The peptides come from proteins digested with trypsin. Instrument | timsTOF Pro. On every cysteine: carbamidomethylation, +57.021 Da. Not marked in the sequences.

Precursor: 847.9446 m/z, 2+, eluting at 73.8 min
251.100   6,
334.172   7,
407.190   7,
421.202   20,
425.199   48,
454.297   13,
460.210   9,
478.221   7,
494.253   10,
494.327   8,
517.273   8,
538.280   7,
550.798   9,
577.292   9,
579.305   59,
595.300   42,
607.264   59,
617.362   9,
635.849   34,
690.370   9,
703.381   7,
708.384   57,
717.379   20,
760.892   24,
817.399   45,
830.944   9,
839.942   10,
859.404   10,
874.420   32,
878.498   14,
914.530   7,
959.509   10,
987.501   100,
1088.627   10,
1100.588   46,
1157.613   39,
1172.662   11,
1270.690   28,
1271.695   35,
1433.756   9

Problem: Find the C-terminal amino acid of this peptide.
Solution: Residue: valine (V).

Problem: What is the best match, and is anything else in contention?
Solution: KYEADPIGIIGLYSGV, 99%

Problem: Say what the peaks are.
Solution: int. YS (251.100), int. GLY (334.172), y4-H2O (407.190), b3 (421.202), y4 (425.199), b9²⁺ (494.253), int. PIGII (494.327), y5 (538.280), b10²⁺ (550.798), y6-H2O (577.292), b11²⁺ (579.305), y6 (595.300), b5 (607.264), b12²⁺ (635.849), y7-H2O (690.370), y7 (708.384), b13²⁺ (717.379), b14²⁺ (760.892), b7 (817.399), b8 (874.420), y9 (878.498), a9 (959.509), b9 (987.501), y11 (1088.627), b10 (1100.588), b11 (1157.613), b12 (1270.690), b12 13C (1271.695), b13 (1433.756)

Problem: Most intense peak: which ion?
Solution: The annotation at m/z 987.501 is b9, which stands for the first 9 residues (KYEADPIGI), charge 1+.

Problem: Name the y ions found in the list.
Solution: y4, y5, y6, y7, y9 and y11.

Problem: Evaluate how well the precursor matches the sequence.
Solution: The calculated m/z equals 847.9536; accordingly, the error equals -10.6 ppm.

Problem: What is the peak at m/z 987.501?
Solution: You are looking at b9 at m/z 987.501, which corresponds to the first 9 residues (KYEADPIGI), charge 1+.